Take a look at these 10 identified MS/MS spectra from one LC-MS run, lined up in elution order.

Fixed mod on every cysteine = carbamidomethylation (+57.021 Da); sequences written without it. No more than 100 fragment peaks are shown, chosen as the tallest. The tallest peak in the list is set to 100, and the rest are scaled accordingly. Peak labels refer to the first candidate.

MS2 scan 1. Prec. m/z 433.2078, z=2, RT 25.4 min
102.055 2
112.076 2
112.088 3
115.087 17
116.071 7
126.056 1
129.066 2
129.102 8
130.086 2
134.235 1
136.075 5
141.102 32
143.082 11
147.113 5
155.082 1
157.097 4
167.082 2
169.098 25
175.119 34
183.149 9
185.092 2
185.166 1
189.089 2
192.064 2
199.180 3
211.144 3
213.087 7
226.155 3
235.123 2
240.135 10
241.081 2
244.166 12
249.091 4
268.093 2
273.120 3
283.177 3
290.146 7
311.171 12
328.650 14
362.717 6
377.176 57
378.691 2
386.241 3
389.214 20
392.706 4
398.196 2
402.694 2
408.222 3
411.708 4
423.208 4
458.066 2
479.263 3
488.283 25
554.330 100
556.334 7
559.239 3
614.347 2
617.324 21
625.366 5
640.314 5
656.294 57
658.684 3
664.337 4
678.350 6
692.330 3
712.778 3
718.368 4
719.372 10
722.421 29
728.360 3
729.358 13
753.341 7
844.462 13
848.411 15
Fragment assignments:
175.119,y1+ +R
290.146,y2+ +D
389.214,y3+ +V
488.283,y4+ +V
617.324,y5+ +E
718.368,y6+ +T
249.091,b2+ +M(ox)T
273.120,y2-NH3+
185.092,b2-CH4SO+
102.055,Imm-E
112.088,Imm-R-NH3
Assignment: M(ox)TEVVDR
Confidence: very high, 99%
Modified residues: oxidation on M1 | Error: -0.1 ppm | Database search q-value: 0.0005 | Protein: Dynein-1, subspecies f (Dhc98D, Q9VAV5) | Stretches of unproven order: none

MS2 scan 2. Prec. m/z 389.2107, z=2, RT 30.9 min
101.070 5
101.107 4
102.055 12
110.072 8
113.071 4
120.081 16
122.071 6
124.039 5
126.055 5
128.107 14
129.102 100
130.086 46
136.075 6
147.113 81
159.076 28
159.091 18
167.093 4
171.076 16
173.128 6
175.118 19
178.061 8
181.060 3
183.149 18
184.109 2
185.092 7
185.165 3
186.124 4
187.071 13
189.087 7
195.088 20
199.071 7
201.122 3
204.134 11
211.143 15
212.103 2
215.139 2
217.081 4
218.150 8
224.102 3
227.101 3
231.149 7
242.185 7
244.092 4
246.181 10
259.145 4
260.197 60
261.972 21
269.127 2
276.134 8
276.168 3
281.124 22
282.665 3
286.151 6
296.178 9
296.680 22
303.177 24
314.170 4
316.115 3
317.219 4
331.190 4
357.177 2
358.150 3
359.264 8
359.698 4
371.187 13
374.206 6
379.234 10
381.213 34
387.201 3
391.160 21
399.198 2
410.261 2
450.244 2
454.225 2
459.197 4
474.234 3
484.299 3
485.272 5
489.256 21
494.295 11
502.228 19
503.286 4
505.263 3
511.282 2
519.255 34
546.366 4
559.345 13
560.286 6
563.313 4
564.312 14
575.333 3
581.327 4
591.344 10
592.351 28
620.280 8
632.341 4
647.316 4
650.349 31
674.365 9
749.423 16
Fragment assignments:
147.113,y1+ +K
218.150,y2+ +A
381.213,y3+ +Y
494.295,y4+ +I
591.344,y5+ +P
296.178,y5++
187.071,b2+ +GE
129.102,y1-H2O+
130.086,y1-NH3+
201.122,y2-NH3+
159.076,a2+
374.206,internal PIY
101.107,Imm-K
102.055,Imm-E
136.075,Imm-Y
Assignment: GEPIYAK
Confidence: high, 95%
Modified residues: none | Error: -0.0 ppm | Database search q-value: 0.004 | Protein: Catalase (Cat, P17336) | Stretches of unproven order: G1-E2

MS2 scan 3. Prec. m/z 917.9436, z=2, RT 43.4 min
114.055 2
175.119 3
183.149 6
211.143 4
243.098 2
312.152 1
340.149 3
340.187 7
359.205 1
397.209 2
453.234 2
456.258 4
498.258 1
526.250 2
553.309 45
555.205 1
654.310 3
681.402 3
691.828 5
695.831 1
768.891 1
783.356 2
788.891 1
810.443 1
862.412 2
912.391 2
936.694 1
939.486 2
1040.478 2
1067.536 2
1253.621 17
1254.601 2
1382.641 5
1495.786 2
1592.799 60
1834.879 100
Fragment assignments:
175.119,y1+ +R
359.205,y3+ +PS
456.258,y4+ +P
553.309,y5+ +P
681.402,y6+ +K
810.443,y7+ +E
939.486,y8+ +E
1067.536,y9+ +Q
1253.621,y11+ +GE
1382.641,y12+ +E
691.828,y12++
1592.799,y14+ +PI
114.055,b1+ +(ac)-A
243.098,b2+ +E
340.149,b3+ +P
453.234,b4+ +I
312.152,a3+
1834.879,prec+
183.149,internal PI-CO
211.143,internal PI
340.187,internal EPI
397.209,internal PIEG
526.250,internal PIEGE
654.310,internal PIEGEQ
Assignment: (ac)-AEPIEGEQEEKPPPSR
Confidence: very high, 99%
Modified residues: acetylation on the N-terminus | Error: -1.0 ppm | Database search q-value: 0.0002 | Stretches of unproven order: G6-E7, P14-S15

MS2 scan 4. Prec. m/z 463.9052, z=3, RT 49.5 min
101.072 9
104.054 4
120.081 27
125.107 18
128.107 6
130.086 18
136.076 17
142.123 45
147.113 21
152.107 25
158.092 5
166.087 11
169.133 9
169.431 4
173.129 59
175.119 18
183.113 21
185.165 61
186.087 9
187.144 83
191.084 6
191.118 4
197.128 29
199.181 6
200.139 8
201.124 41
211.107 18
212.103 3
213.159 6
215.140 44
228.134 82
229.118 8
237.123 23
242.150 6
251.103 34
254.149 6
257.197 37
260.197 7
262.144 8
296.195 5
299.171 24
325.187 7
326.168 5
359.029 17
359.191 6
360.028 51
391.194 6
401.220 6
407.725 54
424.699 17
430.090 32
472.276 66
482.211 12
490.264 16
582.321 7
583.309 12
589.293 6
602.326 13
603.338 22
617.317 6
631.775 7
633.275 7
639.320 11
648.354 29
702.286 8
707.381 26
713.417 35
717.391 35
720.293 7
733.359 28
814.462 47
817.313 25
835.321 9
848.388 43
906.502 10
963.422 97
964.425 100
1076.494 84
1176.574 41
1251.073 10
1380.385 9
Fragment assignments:
147.113,y1+ +K
262.144,y2+ +D
359.191,y3+ +P
602.326,y5+ +SR
733.359,y6+ +M
848.388,y7+ +D
424.699,y7++
963.422,y8+ +D
482.211,y8++
1076.494,y9+ +I
215.140,b2+ +LT
130.086,y1-NH3+
197.128,b2-H2O+
296.195,b3-H2O+
187.144,a2+
104.054,Imm-M
964.425,y8+ 13C
Assignment: LTVIDDMSRPDK
Confidence: very high, 99%
Modified residues: none | Error: -2.3 ppm | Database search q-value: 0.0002 | Protein: Dynein heavy chain at 62B (Dhc62B, Q7KVA7) | Stretches of unproven order: L1-T2, S8-R9
Likely interfering peptide: LPNLVESR/2 at m/z 464.27, with y1+ 175.119, b3+ 325.187, y3+ 391.194, y4+ 490.264, y6+ 717.391

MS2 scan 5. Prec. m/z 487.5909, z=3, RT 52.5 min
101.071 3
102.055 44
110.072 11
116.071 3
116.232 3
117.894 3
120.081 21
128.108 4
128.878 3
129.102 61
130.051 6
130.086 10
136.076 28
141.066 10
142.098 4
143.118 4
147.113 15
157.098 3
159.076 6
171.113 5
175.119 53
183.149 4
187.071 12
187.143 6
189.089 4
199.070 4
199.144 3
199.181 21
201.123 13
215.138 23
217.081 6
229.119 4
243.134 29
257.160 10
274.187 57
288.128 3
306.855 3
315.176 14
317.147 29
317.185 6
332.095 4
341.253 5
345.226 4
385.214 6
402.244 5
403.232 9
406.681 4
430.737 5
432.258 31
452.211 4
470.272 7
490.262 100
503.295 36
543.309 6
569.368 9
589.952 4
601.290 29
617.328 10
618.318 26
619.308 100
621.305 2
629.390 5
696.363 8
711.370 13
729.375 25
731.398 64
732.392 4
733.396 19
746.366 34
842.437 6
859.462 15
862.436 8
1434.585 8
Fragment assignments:
175.119,y1+ +R
274.187,y2+ +V
403.232,y3+ +E
490.262,y4+ +S
619.308,y5+ +E
732.392,y6+ +L
187.071,b2+ +AD
729.375,b7+
257.160,y2-NH3+
385.214,y3-H2O+
601.290,y5-H2O+
711.370,b7-H2O+
159.076,a2+
341.253,internal IKV
102.055,Imm-E
Assignment: ADIKVDSLESEVR
Confidence: very high, 99%
Modified residues: none | Error: -0.7 ppm | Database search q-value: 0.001 | Protein: Sideroflexin-1-3 (Sfxn1-3, Q9VN13) | Stretches of unproven order: A1-D2, I3-S7

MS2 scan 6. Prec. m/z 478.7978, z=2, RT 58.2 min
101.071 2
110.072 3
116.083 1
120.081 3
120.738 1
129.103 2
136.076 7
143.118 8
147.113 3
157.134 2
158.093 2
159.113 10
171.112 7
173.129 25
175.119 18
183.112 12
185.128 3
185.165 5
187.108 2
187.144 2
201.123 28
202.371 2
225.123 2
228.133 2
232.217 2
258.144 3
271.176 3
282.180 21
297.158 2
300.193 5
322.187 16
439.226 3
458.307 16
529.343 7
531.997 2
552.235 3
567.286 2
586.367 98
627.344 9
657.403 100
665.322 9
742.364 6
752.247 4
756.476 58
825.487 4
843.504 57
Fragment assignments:
175.119,y1+ +R
458.307,y4+ +GLL
529.343,y5+ +A
586.367,y6+ +G
657.403,y7+ +A
756.476,y8+ +V
843.504,y9+ +S
201.123,b2+ +IS
300.193,b3+ +V
158.093,y1-NH3+
271.176,y2-NH3+
825.487,y9-H2O+
183.112,b2-H2O+
282.180,b3-H2O+
173.129,a2+
143.118,internal VA-CO
159.113,internal SV-CO
171.112,internal VA
187.108,internal SV
228.133,internal VAG
258.144,internal SVA
Assignment: ISVAGAGLLR
Confidence: very high, 99%
Modified residues: none | Error: -0.4 ppm | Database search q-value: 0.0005 | Stretches of unproven order: G7-L9

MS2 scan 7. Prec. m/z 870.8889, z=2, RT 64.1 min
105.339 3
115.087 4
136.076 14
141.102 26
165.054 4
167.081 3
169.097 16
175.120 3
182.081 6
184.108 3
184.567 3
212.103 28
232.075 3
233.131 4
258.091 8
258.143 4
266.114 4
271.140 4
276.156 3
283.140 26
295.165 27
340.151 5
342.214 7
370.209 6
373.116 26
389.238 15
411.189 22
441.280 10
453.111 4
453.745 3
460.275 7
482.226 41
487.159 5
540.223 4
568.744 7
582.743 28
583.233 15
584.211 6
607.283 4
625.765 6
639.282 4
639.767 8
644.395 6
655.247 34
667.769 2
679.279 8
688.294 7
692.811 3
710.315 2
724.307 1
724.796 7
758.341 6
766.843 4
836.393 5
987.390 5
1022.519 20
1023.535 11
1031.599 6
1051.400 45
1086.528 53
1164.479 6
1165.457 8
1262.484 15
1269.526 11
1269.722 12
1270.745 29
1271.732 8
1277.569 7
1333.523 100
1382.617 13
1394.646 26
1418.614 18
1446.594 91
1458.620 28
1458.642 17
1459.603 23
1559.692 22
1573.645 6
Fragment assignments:
182.081,y1+ +Y
295.165,y2+ +I
1086.528,y8+
1458.642,y11+ +PCD
169.097,b2+ +AP
283.140,b3+ +N
540.223,b5+ +PC
655.247,b6+ +D
1333.523,b11+
1559.692,b13+ +II
1394.646,y11-CH4SO+
266.114,b3-NH3+
1269.526,b11-CH4SO+
1382.617,b12-CH4SO+
141.102,a2+
184.108,internal PN-CO
212.103,internal PN
258.091,internal PC
373.116,internal PCD
487.159,internal NPCD
584.211,internal PNPCD
136.076,Imm-Y
Assignment: APNPCDPYRM(ox)DIIY
Confidence: very high, 99%
Modified residues: oxidation on M10 | Error: -0.9 ppm | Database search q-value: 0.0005 | Protein: GH11706p (Dmel\CG14355, Q9VFM5) | Stretches of unproven order: A1-P2, P4-C5, P7-D11

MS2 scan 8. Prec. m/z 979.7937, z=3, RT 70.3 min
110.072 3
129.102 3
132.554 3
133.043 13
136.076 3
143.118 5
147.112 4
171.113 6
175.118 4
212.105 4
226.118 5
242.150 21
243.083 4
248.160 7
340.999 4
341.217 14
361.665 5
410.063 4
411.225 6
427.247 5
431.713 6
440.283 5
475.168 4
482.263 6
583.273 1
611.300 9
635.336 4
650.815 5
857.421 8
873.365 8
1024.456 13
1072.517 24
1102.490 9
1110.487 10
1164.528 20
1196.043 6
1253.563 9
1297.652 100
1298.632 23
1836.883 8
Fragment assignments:
147.112,y1+ +K
248.160,y2+ +T
411.225,y3+ +Y
482.263,y4+ +A
611.300,y5+ +E
1072.517,y9+
1297.652,y11+ +PQ
1024.456,b9+
1253.563,b12+ +ASA
129.102,y1-H2O+
1164.528,b11-H2O+
226.118,internal PQ
242.150,internal QL
110.072,Imm-H
133.043,Imm-C(cam)
136.076,Imm-Y
Assignment: VHPM(ox)AQLCAASACLNPQSQFVEAYTK
Confidence: high, 90%
Modified residues: oxidation on M4 | Error: -0.9 ppm | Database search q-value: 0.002 | Protein: Citrate synthase (Cs2, Q95TZ4) | Stretches of unproven order: V1-A9, A10-A12, C13-N15, P16-Q17, S18-V21

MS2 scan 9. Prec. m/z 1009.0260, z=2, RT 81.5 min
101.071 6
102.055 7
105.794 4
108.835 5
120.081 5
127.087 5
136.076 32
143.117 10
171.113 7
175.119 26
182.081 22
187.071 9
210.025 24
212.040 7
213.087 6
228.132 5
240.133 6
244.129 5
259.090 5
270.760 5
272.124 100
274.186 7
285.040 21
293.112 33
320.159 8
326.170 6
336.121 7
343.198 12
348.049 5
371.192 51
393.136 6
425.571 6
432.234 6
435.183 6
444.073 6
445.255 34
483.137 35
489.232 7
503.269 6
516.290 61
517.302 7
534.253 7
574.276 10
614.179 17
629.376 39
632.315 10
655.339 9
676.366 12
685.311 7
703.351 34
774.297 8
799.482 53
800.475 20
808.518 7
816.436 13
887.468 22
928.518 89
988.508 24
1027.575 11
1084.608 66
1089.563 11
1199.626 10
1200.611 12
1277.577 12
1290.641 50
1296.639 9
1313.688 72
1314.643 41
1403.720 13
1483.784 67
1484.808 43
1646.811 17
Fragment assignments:
175.119,y1+ +R
274.186,y2+ +V
445.255,y4+ +GN
516.290,y5+ +A
629.376,y6+ +I
799.482,y8+ +GL
928.518,y9+ +E
1027.575,y10+ +V
1084.608,y11+ +G
1199.626,y12+ +D
1313.688,y13+ +N
1483.784,y15+ +GI
272.124,b3+ +GDV
371.192,b4+ +V
534.253,b5+ +Y
1296.639,y13-NH3+
244.129,a3+
343.198,a4+
143.117,internal GI-CO
171.113,internal GI
187.071,internal EG
228.132,internal IN
320.159,internal VYG
102.055,Imm-E
136.076,Imm-Y
Assignment: GDVVYGINDGVEGLIAGNVR
Confidence: high, 90%
Modified residues: none | Error: +4.9 ppm | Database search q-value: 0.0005 | Stretches of unproven order: G1-V3, G6-I7, G13-L14, G17-N18

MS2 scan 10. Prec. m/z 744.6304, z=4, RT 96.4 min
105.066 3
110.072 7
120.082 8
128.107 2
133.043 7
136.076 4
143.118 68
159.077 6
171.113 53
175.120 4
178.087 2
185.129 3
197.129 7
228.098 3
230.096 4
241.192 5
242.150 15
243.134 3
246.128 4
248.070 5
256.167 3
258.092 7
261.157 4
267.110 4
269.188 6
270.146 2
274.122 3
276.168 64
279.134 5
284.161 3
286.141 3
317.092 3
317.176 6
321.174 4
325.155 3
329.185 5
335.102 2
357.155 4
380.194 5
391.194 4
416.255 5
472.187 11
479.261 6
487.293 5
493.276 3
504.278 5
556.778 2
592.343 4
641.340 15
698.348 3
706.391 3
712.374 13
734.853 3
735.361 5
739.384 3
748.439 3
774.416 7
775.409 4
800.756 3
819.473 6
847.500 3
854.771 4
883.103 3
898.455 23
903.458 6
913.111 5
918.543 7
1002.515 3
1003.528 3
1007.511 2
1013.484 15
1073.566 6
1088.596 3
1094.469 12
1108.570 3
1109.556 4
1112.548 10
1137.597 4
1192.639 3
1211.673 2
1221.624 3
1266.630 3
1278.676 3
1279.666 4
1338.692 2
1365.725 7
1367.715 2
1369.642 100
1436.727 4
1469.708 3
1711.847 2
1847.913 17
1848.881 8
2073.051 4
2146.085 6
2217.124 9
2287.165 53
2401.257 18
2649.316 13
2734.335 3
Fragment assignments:
175.120,y1+ +R
276.168,y2+ +T
391.194,y3+ +D
504.278,y4+ +L
641.340,y5+ +H
321.174,y5++
712.374,y6+ +A
898.455,y7+ +W
1013.484,y8+ +D
1112.548,y9+ +V
556.778,y9++
1369.642,y11+ +PC
734.853,y12++ +V
1108.570,y19++
739.384,y19+++
2287.165,y20+ +A
800.756,y21+++ +L
883.103,y23+++ +SC
2734.335,y24+ +S
171.113,b2+ +GL
242.150,b3+ +A
329.185,b4+ +S
143.118,a2+
159.077,internal AS
185.129,internal LA
197.129,internal VP
230.096,internal PC-CO
243.134,internal EL
246.128,internal CL-CO
248.070,internal SC
256.167,internal LAA
258.092,internal PC
267.110,internal HE
274.122,internal CL
317.092,internal SSC-H2O
335.102,internal SSC
380.194,internal LHE
472.187,internal PCVD
479.261,internal HELV
493.276,internal ILHE
110.072,Imm-H
133.043,Imm-C(cam)
735.361,y12++ 13C
Assignment: GLASSCLAAAILHELVPCVDWAHLDTR
Confidence: very high, 99%
Modified residues: only the fixed ones | Error: +4.4 ppm | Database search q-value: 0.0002 | Protein: Cytosol aminopeptidase (S-Lap7, Q500X4) | Stretches of unproven order: G1-L2, S5-C6, A9-L15, P17-C18

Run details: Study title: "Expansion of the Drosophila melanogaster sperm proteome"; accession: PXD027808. The origin of the sample is Drosophila melanogaster. The sample: strain: w1118; material: sperm from seminal vesicles; time: 7 days old; medium: cornmeal medium. Proteins were proteolysed with trypsin. Measurements were performed with Q Exactive as the instrument.